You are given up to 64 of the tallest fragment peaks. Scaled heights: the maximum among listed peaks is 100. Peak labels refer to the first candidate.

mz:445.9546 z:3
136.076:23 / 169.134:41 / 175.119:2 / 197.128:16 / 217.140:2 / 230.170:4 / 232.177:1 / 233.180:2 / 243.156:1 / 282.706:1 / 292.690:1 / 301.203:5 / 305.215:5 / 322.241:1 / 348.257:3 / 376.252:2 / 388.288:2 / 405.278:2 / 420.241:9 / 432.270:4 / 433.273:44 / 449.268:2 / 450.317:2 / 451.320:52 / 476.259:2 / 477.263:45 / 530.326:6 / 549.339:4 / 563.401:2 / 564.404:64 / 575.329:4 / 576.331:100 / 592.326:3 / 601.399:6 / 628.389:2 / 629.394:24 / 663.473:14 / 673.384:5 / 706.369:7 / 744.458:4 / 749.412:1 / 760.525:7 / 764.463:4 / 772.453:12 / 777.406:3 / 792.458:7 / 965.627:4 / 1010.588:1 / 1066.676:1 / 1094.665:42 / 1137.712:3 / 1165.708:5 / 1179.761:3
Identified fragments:
  451.320 y1 +K[+304.2071]
  564.404 y2 +I
  282.706 y2++
  663.473 y3 +V
  760.525 y4 +P
  420.241 b1 +[+304.2071]-D
  477.263 b2 +G
  576.331 b3 +V
  673.384 b4 +P
  772.453 b5 +V
  449.268 a2
  744.458 a5
  169.134 int. VP-CO
  197.128 int. VP
  305.215 cleaved tag
Possible peptides: {"[+304.2071]-DGVPVIK[+304.2071]": 0.99}
Modifications: a TMTpro tag on the N-terminus and a TMTpro tag on K7 | Chemical formula: C49[13C]14H108N10[15N]4O16 | Theoretical neutral mass: 1334.8419 Da | Mass error: +0.1 ppm | Intensity explained: 62% | Protein match: Ragulator complex protein LAMTOR3 (Lamtor3, Q5U204) | Observed mass: 1334.842 Da

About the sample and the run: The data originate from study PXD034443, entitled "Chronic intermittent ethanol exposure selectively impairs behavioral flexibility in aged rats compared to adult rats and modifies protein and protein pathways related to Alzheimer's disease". The sample originates from Rattus norvegicus. Proteins were subjected to digestion with trypsin. The spectra were recorded on Q Exactive HF.